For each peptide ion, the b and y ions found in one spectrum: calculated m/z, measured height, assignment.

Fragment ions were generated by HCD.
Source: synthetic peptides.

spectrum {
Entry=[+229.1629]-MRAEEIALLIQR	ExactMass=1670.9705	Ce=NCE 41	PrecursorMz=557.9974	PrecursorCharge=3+
m/z,相対強度,帰属
1256.723,8,b9
1155.673,10,y10
1143.639,22,b8
1084.636,7,y9
1030.555,29,b7
959.518,8,b6
955.594,13,y8
846.434,16,b5
826.551,24,y7
749.437,5,b11++
717.392,5,b4
713.467,64,y6
685.407,2,b10++
656.391,3,y11++
642.430,40,y5
628.865,29,b9++
572.323,89,b8++
529.346,43,y4
517.312,1,b2
515.781,100,b7++
480.263,29,b6++
423.721,49,b5++
416.262,25,y3
361.211,6,b1
359.199,18,b4++
303.178,12,y2
294.678,2,b3++
259.160,11,b2++
175.119,52,y1
}

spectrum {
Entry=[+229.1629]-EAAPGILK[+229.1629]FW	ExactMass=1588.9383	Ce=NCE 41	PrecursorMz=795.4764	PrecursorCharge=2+
m/z,相対強度,帰属
1231.740,6,y9
1160.703,7,y8
1089.666,38,y7
992.613,7,y6
935.592,6,y5
881.529,19,b7
822.508,22,y4
768.445,33,b6
709.423,27,y3
693.431,4,b9++
655.361,35,b5
619.897,22,b8++
598.340,5,b4
501.287,95,b3
430.250,100,b2
359.213,76,b1
352.166,2,y2
}

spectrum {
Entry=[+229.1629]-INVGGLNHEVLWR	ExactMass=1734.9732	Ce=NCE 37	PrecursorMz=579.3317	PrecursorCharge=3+
m/z,相対強度,帰属
1393.734,1,y12
1279.691,2,y11
1180.622,9,y10
1123.601,4,y9
1066.579,2,y8
953.495,22,y7
897.536,70,b7
839.452,37,y6
783.493,43,b6
702.393,95,y5
697.370,3,y12++
688.398,4,b11++
670.409,100,b5
640.349,3,y11++
631.856,17,b10++
613.387,23,b4
590.815,5,y10++
582.322,42,b9++
573.351,89,y4
562.304,3,y9++
556.366,20,b3
533.793,2,y8++
517.801,22,b8++
477.251,9,y7++
474.282,31,y3
457.297,44,b2
420.230,40,y6++
361.198,17,y2
343.254,17,b1
175.119,36,y1
}

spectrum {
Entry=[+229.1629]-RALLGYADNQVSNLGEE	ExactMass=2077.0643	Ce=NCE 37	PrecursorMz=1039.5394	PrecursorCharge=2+
m/z,相対強度,帰属
1631.870,2,b13
1331.727,11,b10
1203.668,12,b9
1089.625,39,b8
974.598,6,b7
966.013,2,b16++
903.561,9,b6
901.492,4,b15++
872.981,7,b14++
816.439,42,b13++
759.417,24,b12++
740.498,7,b5
715.901,33,b11++
683.477,14,b4
666.367,100,b10++
648.284,1,y6
602.338,30,b9++
570.393,10,b3
561.251,2,y5
545.316,67,b8++
457.308,4,b2
447.209,7,y4
386.271,14,b1
334.124,8,y3
277.103,4,y2
148.060,11,y1
}

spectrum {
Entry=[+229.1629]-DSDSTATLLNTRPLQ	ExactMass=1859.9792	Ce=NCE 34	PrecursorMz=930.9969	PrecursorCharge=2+
m/z,相対強度,帰属
1516.797,20,y14
1429.765,6,y13
1314.738,61,y12
1247.632,6,b10
1227.706,11,y11
1133.589,21,b9
1126.658,13,y10
1055.621,18,y9
1020.505,25,b8
954.573,9,y8
907.421,32,b7
857.962,37,b14++
841.489,15,y7
806.373,21,b6
752.894,62,b12++
735.336,23,b5
728.405,19,y6
634.288,12,b4
614.362,12,y5
547.256,100,b3
513.314,9,y4
432.229,10,b2
357.213,33,y3
345.197,54,b1
260.160,4,y2
147.076,16,y1
}

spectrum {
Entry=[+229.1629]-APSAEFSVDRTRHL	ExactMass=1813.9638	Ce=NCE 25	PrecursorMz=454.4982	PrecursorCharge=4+
m/z,相対強度,帰属
709.363,4,y12++
685.372,18,b5
665.847,14,y11++
630.328,51,y10++
565.807,100,y9++
556.329,39,b4
526.310,2,y4
492.273,59,y8++
485.292,39,b3
448.757,6,y7++
399.222,6,y6++
377.540,4,y9+++
341.709,12,y5++
301.207,31,b1
269.161,4,y2
132.102,6,y1
}

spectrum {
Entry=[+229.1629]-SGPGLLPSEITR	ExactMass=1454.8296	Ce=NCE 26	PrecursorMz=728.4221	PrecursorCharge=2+
m/z,相対強度,帰属
1281.725,14,b11
1139.642,29,y11
1082.620,29,y10
1067.593,29,b9
815.462,14,y7
754.466,100,b6
702.378,57,y6
641.382,43,b5
389.251,43,y3
374.224,43,b2
317.202,43,b1
175.119,43,y1
}

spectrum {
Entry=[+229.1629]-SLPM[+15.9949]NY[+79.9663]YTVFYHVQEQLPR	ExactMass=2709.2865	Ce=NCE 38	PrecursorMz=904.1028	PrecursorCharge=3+
m/z,相対強度,帰属
1516.791,12,y12
1415.743,9,y11
1316.675,38,y10
1169.606,41,y9
1031.447,11,b6
1006.543,55,y8
869.484,68,y7
788.417,19,b5
770.416,70,y6
708.375,4,y11++
674.374,23,b4
658.841,11,y10++
642.357,13,y5
585.307,12,y9++
513.314,21,y4
503.775,34,y8++
430.286,100,b2
385.256,9,y3
317.202,35,b1
272.172,32,y2
175.119,17,y1
}

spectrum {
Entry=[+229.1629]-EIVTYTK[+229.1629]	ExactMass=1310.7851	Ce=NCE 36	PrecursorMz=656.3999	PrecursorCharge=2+
m/z,相対強度,帰属
953.587,36,y6
936.524,14,b6
840.503,54,y5
835.476,18,b5
741.434,72,y4
672.413,39,b4
640.387,41,y3
571.365,64,b3
477.323,41,y2
472.297,74,b2
376.276,55,y1
359.213,100,b1
}

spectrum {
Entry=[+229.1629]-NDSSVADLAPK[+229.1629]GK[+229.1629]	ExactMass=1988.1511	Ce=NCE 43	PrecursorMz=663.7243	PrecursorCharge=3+
m/z,相対強度,帰属
1102.558,5,b9
1071.729,2,y6
1031.521,10,b8
958.645,4,y5
918.437,100,b7
887.608,25,y4
803.410,17,b6
790.555,6,y3
732.373,34,b5
633.304,88,b4
629.400,2,y8++
546.272,45,b3
536.368,4,y6++
479.826,7,y5++
459.240,98,b2
444.308,21,y4++
433.297,51,y2
395.781,1,y3++
376.276,25,y1
344.213,40,b1
}

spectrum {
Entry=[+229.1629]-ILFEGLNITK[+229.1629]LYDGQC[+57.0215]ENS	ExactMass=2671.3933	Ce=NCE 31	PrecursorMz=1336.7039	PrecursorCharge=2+
m/z,相対強度,帰属
1940.958,3,y15
1864.135,3,b12
1770.853,4,y13
1701.072,4,b11
1543.726,6,y11
1284.183,21,b18++
1230.729,7,b9
1227.161,20,b17++
1162.640,7,b16++
1129.682,11,b8
1085.420,4,y9
1082.625,15,b15++
1016.598,7,b7
990.085,100,b13++
972.336,8,y8
932.571,14,b12++
902.555,12,b6
851.039,16,b11++
794.497,6,b10++
789.471,7,b5
732.449,20,b4
694.246,4,y6
603.407,11,b3
456.338,20,b2
343.254,18,b1
}

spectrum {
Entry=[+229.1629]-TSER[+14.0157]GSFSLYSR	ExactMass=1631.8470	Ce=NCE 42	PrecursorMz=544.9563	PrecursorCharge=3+
m/z,相対強度,帰属
1095.563,9,b8
916.452,36,y8
859.431,12,y7
772.399,22,y6
686.359,12,b10++
651.826,9,y11++
625.330,52,y5
608.309,5,y10++
604.827,27,b9++
548.285,83,b8++
547.292,35,b3
543.788,8,y9++
538.298,22,y4
504.769,14,b7++
431.235,9,b6++
425.214,26,y3
418.250,23,b2
359.208,10,b4++
331.218,16,b1
262.151,18,y2
175.119,100,y1
}

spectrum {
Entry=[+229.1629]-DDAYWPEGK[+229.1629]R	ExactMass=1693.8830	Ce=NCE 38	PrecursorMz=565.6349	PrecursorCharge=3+
m/z,相対強度,帰属
1164.636,1,y7
1106.499,6,b7
1001.573,4,y6
880.404,21,b5
815.494,30,y5
760.893,18,b9++
718.441,3,y4
694.325,93,b4
675.854,27,y9++
618.340,74,y8++
589.398,9,y3
582.822,11,y7++
531.261,63,b3
501.290,21,y6++
460.224,72,b2
408.250,45,y5++
359.724,1,y4++
345.197,24,b1
295.203,100,y3++
266.692,2,y2++
175.119,43,y1
}

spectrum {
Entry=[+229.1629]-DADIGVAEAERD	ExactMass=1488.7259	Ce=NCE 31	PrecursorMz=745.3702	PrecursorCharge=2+
m/z,相対強度,帰属
1200.595,9,b10
1145.543,19,y11
1074.506,8,y10
1071.552,5,b9
1000.515,24,b8
959.479,59,y9
871.472,17,b7
846.395,19,y8
800.435,26,b6
789.374,4,y7
701.367,22,b5
690.305,10,y6
678.852,52,b11++
644.345,14,b4
619.268,3,y5
531.261,100,b3
490.226,37,y4
419.188,3,y3
416.234,11,b2
345.197,33,b1
290.146,24,y2
}